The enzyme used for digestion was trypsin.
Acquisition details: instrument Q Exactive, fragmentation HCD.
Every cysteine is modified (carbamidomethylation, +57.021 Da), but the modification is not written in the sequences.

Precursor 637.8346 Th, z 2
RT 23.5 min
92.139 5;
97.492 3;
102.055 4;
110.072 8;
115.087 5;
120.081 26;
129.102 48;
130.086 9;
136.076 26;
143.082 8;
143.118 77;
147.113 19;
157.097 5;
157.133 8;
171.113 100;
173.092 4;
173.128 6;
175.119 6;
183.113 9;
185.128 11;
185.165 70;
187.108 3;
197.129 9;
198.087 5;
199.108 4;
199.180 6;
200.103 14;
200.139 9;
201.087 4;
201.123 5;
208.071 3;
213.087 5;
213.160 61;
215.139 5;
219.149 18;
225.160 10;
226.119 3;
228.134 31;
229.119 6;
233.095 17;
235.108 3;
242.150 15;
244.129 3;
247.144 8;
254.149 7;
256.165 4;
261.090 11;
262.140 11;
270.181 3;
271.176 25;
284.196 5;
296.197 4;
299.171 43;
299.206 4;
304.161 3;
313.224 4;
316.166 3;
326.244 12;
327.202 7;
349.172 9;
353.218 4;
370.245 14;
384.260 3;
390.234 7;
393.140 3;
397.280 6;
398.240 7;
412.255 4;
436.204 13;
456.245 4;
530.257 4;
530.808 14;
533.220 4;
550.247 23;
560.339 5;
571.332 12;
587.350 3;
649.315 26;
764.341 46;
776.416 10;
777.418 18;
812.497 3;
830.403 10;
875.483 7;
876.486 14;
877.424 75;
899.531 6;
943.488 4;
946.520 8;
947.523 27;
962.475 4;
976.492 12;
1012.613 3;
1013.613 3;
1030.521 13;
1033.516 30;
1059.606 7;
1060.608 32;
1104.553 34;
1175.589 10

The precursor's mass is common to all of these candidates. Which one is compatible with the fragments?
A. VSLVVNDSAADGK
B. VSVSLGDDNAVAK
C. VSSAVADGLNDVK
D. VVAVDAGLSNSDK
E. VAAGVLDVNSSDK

Selected: E, VAAGVLDVNSSDK. Matches (b and y ions) = 3 for A, 3 for B, 3 for C, 6 for D and 16 for E.

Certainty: 0.99
Peak assignments:
115.087 → int AA-CO
129.102 → y1-H2O
130.086 → y1-NH3
143.082 → int AA
143.118 → a2
147.113 → y1
157.097 → int GV
171.113 → b2
185.165 → int VL-CO
200.103 → int AAG
201.123 → int LD-CO
213.160 → int VL
228.134 → int AGV
229.119 → int LD
242.150 → b3
244.129 → y2-H2O
262.140 → y2
270.181 → int GVL
271.176 → a4
299.171 → b4
349.172 → y3
370.245 → a5
398.240 → b5
436.204 → y4
533.220 → y5-NH3
550.247 → y5
649.315 → y6
764.341 → y7
877.424 → y8
976.492 → y9
1033.516 → y10
1104.553 → y11
1175.589 → y12